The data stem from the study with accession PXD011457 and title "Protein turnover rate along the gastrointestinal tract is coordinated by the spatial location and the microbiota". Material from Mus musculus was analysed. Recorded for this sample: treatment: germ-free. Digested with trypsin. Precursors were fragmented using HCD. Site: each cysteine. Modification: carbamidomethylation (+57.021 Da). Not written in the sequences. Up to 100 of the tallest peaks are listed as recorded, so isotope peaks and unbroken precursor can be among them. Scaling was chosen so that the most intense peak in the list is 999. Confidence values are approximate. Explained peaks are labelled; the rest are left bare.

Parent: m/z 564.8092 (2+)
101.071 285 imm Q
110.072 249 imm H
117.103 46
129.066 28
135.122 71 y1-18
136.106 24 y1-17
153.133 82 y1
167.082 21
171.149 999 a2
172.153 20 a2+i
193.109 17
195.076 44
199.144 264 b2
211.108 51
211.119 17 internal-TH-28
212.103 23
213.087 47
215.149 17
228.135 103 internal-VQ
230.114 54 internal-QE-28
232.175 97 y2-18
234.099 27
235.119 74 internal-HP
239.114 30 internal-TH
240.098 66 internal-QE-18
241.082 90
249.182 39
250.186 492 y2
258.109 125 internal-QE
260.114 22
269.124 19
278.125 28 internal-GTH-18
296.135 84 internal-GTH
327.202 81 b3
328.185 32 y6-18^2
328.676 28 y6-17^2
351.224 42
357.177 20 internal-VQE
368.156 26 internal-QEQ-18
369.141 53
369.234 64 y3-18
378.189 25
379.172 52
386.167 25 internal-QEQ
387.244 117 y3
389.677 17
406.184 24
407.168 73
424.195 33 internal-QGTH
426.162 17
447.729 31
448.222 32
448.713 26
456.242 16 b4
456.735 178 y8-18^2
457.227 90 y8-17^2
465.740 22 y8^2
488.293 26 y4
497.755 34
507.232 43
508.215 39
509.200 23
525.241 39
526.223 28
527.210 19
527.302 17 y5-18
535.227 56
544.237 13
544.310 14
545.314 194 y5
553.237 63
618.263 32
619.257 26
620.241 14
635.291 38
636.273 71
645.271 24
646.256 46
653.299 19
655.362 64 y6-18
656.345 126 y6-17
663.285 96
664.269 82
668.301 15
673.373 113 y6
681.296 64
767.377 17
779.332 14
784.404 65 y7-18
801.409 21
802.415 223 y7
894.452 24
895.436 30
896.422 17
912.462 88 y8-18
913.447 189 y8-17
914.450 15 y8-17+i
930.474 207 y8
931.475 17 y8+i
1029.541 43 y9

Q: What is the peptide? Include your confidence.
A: VVQEQGTHPK[+6.0201]
ID confidence: very high, 99%
Alternative assignments: -